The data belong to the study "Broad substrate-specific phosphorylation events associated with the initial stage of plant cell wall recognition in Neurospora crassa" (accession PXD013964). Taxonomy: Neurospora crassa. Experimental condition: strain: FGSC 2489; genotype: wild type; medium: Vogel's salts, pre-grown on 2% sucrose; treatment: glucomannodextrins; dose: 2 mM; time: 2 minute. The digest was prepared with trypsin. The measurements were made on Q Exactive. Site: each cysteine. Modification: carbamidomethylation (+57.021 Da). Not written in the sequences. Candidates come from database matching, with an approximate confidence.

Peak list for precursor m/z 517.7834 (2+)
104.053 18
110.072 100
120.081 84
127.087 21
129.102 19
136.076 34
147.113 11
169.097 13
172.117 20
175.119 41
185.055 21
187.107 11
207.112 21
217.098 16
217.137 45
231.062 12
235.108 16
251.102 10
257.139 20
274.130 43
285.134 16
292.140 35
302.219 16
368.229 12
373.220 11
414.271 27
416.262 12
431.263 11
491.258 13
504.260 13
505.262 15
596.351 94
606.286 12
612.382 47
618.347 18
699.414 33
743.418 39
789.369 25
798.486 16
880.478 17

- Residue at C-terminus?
  Arginine [R].

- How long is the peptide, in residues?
  Residues: 9.

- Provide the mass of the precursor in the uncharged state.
  Evaluating 2 × (m/z − 1.00728) gives 1033.552 Da.

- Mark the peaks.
  175.119,y1
596.351,y5
743.418,y6
880.478,y7
292.140,b3
368.229,y3-17
274.130,b3-18
127.087,a2
257.139,int(HF-28)
285.134,int(HF)
110.072,immonium H
120.081,immonium F

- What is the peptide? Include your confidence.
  {"GPHFPNPLR": 0.90}